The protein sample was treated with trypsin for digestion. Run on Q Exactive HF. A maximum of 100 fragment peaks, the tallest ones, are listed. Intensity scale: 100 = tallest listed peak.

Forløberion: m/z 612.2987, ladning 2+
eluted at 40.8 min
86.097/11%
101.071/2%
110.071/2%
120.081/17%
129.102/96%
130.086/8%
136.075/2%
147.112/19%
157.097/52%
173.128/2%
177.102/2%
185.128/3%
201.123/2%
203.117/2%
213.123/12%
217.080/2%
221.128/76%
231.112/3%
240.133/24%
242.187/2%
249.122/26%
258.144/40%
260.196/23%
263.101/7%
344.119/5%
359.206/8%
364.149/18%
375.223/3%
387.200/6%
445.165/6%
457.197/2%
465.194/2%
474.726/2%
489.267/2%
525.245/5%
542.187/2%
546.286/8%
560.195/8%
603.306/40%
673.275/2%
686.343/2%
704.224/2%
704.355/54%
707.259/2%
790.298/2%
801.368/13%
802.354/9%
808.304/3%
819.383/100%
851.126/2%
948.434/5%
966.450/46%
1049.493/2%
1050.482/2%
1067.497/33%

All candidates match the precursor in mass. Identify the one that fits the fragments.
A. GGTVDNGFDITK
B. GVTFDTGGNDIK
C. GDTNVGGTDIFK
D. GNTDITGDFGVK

B, peptide GVTFDTGGNDIK.

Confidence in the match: 99%
Fragment annotation: 86.097 -> imm. L/I, 120.081 -> imm. F, 129.102 -> a2, 130.086 -> y1-17, 147.112 -> y1, 157.097 -> b2, 173.128 -> internal VT-28, 201.123 -> internal VT, 217.080 -> internal DT, 221.128 -> internal TF-28, 231.112 -> internal TF-18, 240.133 -> b3-18, 242.187 -> y2-18, 249.122 -> internal TF, 258.144 -> b3, 260.196 -> y2, 263.101 -> internal FD, 344.119 -> internal GGND, 364.149 -> internal TFD, 375.223 -> y3, 387.200 -> b4-18, 465.194 -> internal TFDT, 474.726 -> y9-18^2, 489.267 -> y4, 525.245 -> y10-18^2, 546.286 -> y5, 603.306 -> y6, 686.343 -> y7-18, 704.355 -> y7, 801.368 -> y8-18, 802.354 -> y8-17, 819.383 -> y8, 948.434 -> y9-18, 966.450 -> y9, 1049.493 -> y10-18, 1067.497 -> y10